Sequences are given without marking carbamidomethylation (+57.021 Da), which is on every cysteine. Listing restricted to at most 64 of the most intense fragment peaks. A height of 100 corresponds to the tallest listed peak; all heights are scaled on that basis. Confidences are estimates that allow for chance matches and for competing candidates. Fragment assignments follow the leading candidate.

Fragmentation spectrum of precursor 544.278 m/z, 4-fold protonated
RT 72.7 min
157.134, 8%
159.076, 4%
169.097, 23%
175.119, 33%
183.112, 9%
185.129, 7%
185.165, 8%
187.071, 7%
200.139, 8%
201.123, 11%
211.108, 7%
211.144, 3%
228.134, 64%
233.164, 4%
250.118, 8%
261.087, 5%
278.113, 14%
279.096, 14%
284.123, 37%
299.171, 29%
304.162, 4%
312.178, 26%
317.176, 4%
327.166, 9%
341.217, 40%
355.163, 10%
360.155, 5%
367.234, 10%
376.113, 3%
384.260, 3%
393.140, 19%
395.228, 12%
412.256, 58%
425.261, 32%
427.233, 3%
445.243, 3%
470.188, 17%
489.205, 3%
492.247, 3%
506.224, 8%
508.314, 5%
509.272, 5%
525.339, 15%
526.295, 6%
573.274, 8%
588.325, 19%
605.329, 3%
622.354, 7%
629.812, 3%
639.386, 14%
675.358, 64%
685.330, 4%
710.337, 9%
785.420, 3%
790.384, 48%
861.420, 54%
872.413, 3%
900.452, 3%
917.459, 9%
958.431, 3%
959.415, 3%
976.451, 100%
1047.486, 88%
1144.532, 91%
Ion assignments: y1 +R 175.119, y2 +H 312.178, y3 +L 425.261, y4 +Y 588.325, y5 +S 675.358, y6 +D 790.384, y7 +A 861.420, y8 +D 976.451, y9 +A 1047.486, y10 +P 1144.532, b2 +IN 228.134, b3 +L 341.217, b4 +A 412.256, b5 +I 525.339, b6 +N 639.386, y8-H2O 958.431, y8-NH3 959.415, b2-NH3 211.108, b4-NH3 395.228, b5-NH3 508.314, b6-NH3 622.354, b7-NH3 785.420, b8-NH3 900.452, a2 200.139, a4 384.260, int. LA-CO 157.134, int. AD-CO 159.076, int. PA 169.097, int. LA 185.129, int. AD 187.071, int. LP 211.144, int. NY-CO 250.118, int. NY 278.113, int. YD 279.096, int. PAD 284.123, int. NLA 299.171, int. PADA 355.163, int. NYD 393.140, int. PADAD 470.188, int. INYD 506.224
Putative peptide: INLAINYDLPADADSYLHR, probability 0.99
Formula: C97H148N26O31
Calculated monoisotopic mass: 2173.0804 Da
Matched intensity: 88%
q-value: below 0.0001
Neutral mass: 2173.083 Da
Order not fixed by the main ion series: I1-N2, Y7-L9

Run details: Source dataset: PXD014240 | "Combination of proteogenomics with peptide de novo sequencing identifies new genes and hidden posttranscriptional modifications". The origin of the sample is Sordaria macrospora. The sample: strain: R19027 (wild type); genotype: wild type; genome: PRJNA391581; material: mycelium; time: 7 days; medium: BMM liquid medium; method: trypsin digestion, pH 8. Protease: trypsin.